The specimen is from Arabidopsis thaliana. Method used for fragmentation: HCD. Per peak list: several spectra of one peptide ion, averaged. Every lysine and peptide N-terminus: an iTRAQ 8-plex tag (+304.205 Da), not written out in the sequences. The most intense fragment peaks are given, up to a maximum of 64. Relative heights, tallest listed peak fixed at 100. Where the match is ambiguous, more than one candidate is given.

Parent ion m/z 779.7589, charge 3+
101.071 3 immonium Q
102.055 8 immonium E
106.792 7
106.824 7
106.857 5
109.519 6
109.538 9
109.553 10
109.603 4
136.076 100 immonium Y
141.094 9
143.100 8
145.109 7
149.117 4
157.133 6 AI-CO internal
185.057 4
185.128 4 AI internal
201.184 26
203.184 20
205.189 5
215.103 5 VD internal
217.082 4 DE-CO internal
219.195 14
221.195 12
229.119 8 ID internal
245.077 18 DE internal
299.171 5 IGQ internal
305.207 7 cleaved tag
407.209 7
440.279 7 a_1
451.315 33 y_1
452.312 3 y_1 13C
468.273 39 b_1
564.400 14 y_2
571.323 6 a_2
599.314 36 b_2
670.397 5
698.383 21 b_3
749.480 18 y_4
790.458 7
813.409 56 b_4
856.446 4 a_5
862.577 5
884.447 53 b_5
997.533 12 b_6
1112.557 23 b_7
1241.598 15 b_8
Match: YMVDAIDEYAIGQLK
Conf.: confident
Modifications: only the fixed ones | Share of listed intensity explained: 74% | Backbone bonds with an ion: 11 of 14